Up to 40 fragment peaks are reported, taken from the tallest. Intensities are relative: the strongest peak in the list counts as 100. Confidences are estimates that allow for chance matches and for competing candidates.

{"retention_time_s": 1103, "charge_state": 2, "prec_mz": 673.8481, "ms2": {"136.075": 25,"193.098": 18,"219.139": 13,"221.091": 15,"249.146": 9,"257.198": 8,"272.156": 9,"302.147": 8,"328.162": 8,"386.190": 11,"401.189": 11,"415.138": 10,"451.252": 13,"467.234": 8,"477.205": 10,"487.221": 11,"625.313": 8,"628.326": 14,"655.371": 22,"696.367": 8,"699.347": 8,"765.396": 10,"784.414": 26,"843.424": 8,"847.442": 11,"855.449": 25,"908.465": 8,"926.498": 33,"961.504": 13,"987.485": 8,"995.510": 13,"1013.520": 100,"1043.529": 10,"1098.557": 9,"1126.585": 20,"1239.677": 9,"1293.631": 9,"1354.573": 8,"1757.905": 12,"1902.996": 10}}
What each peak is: 136.075 is Imm-Y | 193.098 is a2 | 221.091 is b2 | 272.156 is int. ISA | 386.190 is y3 | 655.371 is y5 | 784.414 is y6 | 855.449 is y7 | 908.465 is y8-H2O | 926.498 is y8 | 961.504 is b9 | 995.510 is y9-H2O | 1013.520 is y9 | 1098.557 is b10 | 1126.585 is y10
Putative peptide: GYISAAELRHVM - 0.99
Modified residues: none; Calculated monoisotopic mass: 1345.6813 Da; Error: +0.3 ppm; Intensity explained: 59%; Backbone bonds with an ion: 8 of 11; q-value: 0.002; Species: Homo sapiens; Precursor neutral mass: 1345.682 Da; Residues whose order the peaks leave open: G1-Y2, L8-R9, V11-M12

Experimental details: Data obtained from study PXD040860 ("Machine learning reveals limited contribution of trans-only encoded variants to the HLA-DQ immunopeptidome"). The sample comes from Homo sapiens. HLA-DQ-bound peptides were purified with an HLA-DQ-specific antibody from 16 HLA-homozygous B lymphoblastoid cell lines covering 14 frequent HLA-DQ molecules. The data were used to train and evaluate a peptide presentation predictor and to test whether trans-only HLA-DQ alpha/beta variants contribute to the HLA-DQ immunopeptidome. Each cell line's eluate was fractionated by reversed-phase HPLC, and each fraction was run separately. Digestion: none; peptides measured without protease treatment. Which instrument? TripleTOF 5600.